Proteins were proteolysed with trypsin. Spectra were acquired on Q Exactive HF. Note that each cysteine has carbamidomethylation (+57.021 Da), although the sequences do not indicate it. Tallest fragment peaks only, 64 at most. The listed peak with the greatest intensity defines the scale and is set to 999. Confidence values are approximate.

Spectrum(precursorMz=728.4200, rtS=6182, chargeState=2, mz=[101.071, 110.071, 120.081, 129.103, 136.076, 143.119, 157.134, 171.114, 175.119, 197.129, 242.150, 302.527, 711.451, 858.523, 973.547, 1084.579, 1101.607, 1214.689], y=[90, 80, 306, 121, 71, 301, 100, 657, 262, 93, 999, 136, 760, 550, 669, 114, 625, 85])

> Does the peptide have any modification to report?
No modifications to list.

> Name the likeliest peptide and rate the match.
GLALQDFPALAALR - 99%

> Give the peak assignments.
y(1) = 175.119; y(7) = 711.451; y(8) = 858.523; y(9) = 973.547; y(10) = 1101.607; y(11) = 1214.689; b(2) = 171.114; b(3) = 242.150; y(10)-NH3 = 1084.579; a(2) = 143.119; immonium Q = 101.071; immonium F = 120.081

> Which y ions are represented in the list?
y1, y7, y8, y9, y10 and y11.